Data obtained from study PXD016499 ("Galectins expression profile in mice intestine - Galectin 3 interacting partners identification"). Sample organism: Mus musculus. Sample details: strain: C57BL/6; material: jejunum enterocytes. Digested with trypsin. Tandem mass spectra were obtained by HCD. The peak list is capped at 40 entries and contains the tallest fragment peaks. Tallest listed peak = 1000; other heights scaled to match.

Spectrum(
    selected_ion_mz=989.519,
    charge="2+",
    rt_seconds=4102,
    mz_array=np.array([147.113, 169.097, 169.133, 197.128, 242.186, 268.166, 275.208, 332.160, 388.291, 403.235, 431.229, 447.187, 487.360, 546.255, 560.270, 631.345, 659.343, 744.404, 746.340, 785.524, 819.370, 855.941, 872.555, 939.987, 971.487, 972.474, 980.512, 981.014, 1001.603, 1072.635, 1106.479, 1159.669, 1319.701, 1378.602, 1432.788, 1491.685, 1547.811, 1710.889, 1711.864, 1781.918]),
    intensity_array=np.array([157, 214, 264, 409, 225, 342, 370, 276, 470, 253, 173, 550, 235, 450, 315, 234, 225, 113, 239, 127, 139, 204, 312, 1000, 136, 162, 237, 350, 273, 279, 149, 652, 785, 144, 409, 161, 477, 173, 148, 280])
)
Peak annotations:
* 939.987 = y17++
* 1319.701 = y12
* 1159.669 = y11
* 447.187 = int PAYD
* 1547.811 = y14
* 388.291 = y3
* 546.255 = b5
* 1432.788 = y13
* 197.128 = b2
* 275.208 = y2
* 981.014 = precursor-NH3++
* 268.166 = b3
* 560.270 = int PAYDL
* 872.555 = y8
* 1781.918 = y16
* 1072.635 = y10
* 332.160 = int PAY
* 1001.603 = y9
* 169.133 = a2
* 403.235 = a4
* 980.512 = precursor-H2O++
* 487.360 = y4
* 631.345 = a6
* 659.343 = b6
* 242.186 = int LK
* 169.097 = int PA
* 855.941 = y15++
* 431.229 = b4
* 1710.889 = y15
* 1491.685 = b14
* 147.113 = y1
* 1106.479 = b10
* 1378.602 = b13
* 819.370 = b7
* 785.524 = y7
Proposed peptide: VPAYDLC(+57.02)SAESANLVLKK, probability 0.99
Modifications: carbamidomethylation on C7
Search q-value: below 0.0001
Protein: von Willebrand factor A domain-containing protein 5A (Vwa5a, Q99KC8)
Location: 639-656
Species: Mus musculus
Neutral mass: 1977.023 Da